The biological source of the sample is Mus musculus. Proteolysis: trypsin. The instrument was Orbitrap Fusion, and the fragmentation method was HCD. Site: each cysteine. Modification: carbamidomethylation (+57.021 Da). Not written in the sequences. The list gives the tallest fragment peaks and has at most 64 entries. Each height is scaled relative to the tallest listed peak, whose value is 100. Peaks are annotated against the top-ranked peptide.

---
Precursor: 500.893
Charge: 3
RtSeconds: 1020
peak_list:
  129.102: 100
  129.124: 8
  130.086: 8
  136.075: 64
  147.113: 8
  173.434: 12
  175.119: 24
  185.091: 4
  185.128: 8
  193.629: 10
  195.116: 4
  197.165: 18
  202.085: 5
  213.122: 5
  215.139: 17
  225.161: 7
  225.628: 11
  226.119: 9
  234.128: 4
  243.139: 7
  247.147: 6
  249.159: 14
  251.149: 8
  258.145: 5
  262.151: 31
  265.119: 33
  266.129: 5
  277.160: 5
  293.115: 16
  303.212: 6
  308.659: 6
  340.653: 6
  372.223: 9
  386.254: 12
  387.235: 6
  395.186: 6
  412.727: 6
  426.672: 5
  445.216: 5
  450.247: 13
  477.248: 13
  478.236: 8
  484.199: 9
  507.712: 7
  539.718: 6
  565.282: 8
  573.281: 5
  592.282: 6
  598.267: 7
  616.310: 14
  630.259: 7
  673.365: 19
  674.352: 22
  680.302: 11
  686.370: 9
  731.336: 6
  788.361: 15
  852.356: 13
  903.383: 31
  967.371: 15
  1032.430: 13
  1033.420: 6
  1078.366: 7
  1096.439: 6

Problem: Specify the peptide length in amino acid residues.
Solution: It contains 12 residues.

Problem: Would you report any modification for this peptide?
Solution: Yes. The peptide carries the following: oxidation on M10.

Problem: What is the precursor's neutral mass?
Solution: Result 1499.657 Da; calc: (m/z − 1.00728) × 3.

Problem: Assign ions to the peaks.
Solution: 175.119: y1 +R | 303.212: y2 +K | 450.247: y3 +M(ox) | 225.628: y3 2+ | 565.282: y4 +D | 680.302: y5 +D | 340.653: y5 2+ | 852.356: y7 +GD | 426.672: y7 2+ | 967.371: y8 +D | 484.199: y8 2+ | 1096.439: y9 +E | 386.254: y3-CH4SO | 193.629: y3-CH4SO 2+ | 731.336: y6-CH4SO | 903.383: y8-CH4SO | 539.718: y9-H2O 2+ | 225.161: b2-NH3 | 387.235: b3-H2O | 1033.420: b9-H2O | 136.075: Y immonium

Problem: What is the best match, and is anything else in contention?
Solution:
  KIYEDGDDDM(ox)KR, near certain, 99%

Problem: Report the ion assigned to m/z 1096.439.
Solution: Assignment for m/z 1096.439: y9, i.e. the last 9 residues (EDGDDDMKR), charge 1+.

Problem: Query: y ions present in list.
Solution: y1, y2, y3, y4, y5, y7, y8 and y9.

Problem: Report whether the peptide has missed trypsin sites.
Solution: 2 (after K1 and K11).

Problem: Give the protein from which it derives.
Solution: Calcyclin-binding protein (Cacybp, Q9CXW3), residues 198 to 209.